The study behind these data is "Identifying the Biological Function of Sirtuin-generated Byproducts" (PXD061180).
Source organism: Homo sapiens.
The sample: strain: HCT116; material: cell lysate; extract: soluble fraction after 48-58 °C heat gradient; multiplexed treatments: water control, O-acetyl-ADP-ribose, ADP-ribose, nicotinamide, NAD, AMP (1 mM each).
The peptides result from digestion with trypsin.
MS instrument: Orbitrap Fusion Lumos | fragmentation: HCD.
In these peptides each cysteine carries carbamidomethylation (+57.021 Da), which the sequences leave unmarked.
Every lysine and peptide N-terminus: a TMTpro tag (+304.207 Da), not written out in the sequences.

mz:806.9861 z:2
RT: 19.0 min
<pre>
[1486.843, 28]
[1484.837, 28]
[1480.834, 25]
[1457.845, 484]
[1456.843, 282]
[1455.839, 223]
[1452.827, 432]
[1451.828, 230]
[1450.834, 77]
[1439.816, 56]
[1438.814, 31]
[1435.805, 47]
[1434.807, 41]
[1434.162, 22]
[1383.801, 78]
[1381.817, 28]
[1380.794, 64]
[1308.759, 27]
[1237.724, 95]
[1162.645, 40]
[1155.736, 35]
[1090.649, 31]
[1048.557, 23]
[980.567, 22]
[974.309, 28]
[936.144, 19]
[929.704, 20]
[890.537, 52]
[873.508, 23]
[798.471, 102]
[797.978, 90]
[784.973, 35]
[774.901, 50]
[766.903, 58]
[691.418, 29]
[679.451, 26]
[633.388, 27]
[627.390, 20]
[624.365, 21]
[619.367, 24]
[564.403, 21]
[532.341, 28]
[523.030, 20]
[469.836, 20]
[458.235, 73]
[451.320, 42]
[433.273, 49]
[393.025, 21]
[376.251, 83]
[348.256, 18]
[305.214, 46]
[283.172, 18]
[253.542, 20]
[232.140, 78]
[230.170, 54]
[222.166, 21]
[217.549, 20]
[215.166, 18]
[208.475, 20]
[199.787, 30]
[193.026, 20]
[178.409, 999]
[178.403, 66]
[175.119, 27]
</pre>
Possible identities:
1) AFTVKPEGR	confident
Calculated mass: 1611.9594 Da; Precursor error: -1.1 ppm; Explained intensity: 18%; Backbone bonds with an ion: 7 of 8; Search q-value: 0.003; Species: Homo sapiens; Observed mass: 1611.958 Da
Fragment assignments: 798.471 [p-NH3²⁺]; 1237.724 [y8]; 797.978 [p-H2O²⁺]; 376.251 [b1]; 232.140 [y2]; 458.235 [y4]; 890.537 [y5]; 305.214 [tag ion]; 1155.736 [b5]; 1090.649 [y7]; 691.418 [b7²⁺]; 1381.817 [b7]; 175.119 [y1]; 619.367 [y8²⁺]; 873.508 [y5-NH3]; 624.365 [b3]; 348.256 [a1]